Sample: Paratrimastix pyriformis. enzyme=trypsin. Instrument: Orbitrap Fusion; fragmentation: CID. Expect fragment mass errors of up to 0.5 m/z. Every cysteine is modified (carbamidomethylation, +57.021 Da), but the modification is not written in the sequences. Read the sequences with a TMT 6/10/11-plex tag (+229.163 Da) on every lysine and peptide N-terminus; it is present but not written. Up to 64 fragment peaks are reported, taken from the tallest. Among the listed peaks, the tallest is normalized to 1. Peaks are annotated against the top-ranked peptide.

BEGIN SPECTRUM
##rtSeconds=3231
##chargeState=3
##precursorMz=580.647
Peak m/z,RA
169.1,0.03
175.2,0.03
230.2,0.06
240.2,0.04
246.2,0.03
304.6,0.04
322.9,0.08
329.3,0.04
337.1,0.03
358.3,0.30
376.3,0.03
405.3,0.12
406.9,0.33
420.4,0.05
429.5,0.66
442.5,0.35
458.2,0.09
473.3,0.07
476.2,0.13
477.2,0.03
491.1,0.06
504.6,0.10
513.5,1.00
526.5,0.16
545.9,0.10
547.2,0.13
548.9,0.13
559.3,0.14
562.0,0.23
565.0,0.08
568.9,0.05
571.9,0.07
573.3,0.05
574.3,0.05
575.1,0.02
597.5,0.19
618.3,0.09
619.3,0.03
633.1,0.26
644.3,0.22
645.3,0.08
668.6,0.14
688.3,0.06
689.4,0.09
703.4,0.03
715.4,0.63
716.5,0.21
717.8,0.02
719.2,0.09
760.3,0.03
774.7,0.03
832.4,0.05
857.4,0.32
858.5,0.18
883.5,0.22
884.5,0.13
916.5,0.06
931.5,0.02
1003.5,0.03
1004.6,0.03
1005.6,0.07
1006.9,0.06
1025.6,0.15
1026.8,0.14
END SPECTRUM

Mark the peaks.
mz,ion
175.2,y1
358.3,b6^2+
405.3,y3
406.9,b7^2+
429.5,y9^2+
442.5,b8^2+
458.2,y4-H2O
476.2,y4
477.2,y4 isotope
513.5,y11^2+
526.5,b10^2+
547.2,y5
548.9,y12^2+
562.0,b11^2+
573.3,b4
597.5,b12^2+
618.3,y6
619.3,y6 isotope
633.1,b13^2+
644.3,b5
645.3,b5 isotope
668.6,b14^2+
689.4,y7
715.4,b6
716.5,b6 isotope
719.2,b15^2+
760.3,y8
857.4,y9
858.5,y9 isotope
883.5,b8
884.5,b8 isotope
1025.6,y11

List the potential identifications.
TQGGAAPAPAAAAATER
Reliability: 99%

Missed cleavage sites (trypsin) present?
No.

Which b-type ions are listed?
b4, b5, b6, b7, b8, b10, b11, b12, b13, b14 and b15.

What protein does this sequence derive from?
NAD(P) transhydrogenase, mitochondrial (PAPYR_8461, B0F474), residues 498 to 514.

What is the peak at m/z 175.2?
Assignment for m/z 175.2: y1, i.e. the last residue (R), charge 1+.